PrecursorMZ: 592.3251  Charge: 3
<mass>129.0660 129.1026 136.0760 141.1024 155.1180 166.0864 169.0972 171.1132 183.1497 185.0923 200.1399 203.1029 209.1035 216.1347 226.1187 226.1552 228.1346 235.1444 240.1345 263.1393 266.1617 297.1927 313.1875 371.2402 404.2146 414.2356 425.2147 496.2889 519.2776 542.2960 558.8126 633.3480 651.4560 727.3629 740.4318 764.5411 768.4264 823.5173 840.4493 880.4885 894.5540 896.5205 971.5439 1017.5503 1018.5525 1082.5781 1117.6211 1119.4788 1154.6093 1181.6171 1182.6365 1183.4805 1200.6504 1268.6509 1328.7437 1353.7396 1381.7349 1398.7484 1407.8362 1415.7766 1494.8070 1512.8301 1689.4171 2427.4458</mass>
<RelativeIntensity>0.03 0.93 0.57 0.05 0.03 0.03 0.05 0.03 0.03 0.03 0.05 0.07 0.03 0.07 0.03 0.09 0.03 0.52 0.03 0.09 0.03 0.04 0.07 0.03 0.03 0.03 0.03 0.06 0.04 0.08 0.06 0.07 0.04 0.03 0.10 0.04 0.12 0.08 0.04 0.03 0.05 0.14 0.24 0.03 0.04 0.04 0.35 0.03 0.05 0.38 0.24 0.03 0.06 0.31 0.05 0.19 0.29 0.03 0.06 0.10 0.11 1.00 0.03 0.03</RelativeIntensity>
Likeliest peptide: VYPSKTQPLQHHNLL (99%)
Chemical formula: C81H127N23O22; Precursor mass error: +0.5 ppm; Intensity explained: 47%; Precursor neutral mass: 1773.953 Da; Order not fixed by the main ion series: V1-Y2, T6-Q7, P8-Q10, H12-L15
Matched peaks:
136.0760  imm Y
185.0923  internal PS
200.1399  internal NL-CO
216.1347  internal SK
226.1187  internal QP
228.1346  internal NL
235.1444  a2+
240.1345  y4-NH3++
263.1393  b2+
313.1875  internal PSK
414.2356  internal PSKT
496.2889  y4+
542.2960  internal PSKTQ
633.3480  y5+
727.3629  internal PLQHHN
971.5439  y8+
1082.5781  y9-NH3+
1182.6365  y10-H2O+
1200.6504  y10+
1328.7437  y11+
1415.7766  y12+
1494.8070  y13-H2O+
1512.8301  y13+

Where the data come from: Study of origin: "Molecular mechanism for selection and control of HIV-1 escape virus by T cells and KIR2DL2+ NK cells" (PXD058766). Species listed for the study: Homo sapiens and Human immunodeficiency virus 1. The study examines how HLA-C*12:02-restricted CD8+ T cells select an HIV-1 Pol escape mutant (PolV472A) and how KIR2DL2+ NK cells recognise cells infected with it. HLA class I immunopeptidomes were profiled from CD4.221-C*12:02 cells infected with wild-type NL4-3 or the PolV472A mutant virus, each sample split into odd and even HPLC fraction pools. HLA class I-peptide complexes immunoprecipitated with W6/32 from infected cells, acid-eluted, RP-HPLC pre-fractionated into odd/even pools; nanoLC C18 60 min gradient, Q Exactive HF-X DDA, HCD. No protease digestion was performed before the peptides were measured.